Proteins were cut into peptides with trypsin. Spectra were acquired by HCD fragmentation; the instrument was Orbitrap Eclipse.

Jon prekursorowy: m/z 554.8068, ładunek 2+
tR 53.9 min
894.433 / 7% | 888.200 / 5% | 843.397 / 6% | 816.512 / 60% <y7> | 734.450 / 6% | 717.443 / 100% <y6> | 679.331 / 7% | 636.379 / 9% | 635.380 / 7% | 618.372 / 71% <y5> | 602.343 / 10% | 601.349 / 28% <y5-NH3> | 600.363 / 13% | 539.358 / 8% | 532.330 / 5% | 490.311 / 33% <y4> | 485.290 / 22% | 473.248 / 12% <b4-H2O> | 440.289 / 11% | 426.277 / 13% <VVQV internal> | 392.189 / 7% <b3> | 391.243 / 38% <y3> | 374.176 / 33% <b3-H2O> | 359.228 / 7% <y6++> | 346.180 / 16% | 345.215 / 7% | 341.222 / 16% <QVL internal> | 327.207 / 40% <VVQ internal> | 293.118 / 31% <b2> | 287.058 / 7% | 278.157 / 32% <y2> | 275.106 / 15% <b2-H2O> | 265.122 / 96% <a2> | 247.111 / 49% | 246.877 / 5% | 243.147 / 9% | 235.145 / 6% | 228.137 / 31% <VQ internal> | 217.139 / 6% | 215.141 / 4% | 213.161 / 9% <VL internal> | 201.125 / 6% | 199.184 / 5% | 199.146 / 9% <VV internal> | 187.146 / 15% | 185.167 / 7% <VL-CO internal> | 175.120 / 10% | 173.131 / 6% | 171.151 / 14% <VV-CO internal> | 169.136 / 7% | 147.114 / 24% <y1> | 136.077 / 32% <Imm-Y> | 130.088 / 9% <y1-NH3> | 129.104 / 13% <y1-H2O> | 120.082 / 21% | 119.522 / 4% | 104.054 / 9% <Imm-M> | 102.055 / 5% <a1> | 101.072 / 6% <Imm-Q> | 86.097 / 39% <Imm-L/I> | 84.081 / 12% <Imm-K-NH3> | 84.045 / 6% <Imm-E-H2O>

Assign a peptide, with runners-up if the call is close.
* EYVVQVLMK (0.99)

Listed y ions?
y1, y2, y3, y4, y5, y6 and y7.

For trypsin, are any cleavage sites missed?
No missed sites.

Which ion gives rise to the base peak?
m/z 717.443 is assigned as y6, that is, the last 6 residues (VQVLMK), charge 1+.

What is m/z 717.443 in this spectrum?
m/z 717.443 is assigned as y6, that is, the last 6 residues (VQVLMK), charge 1+.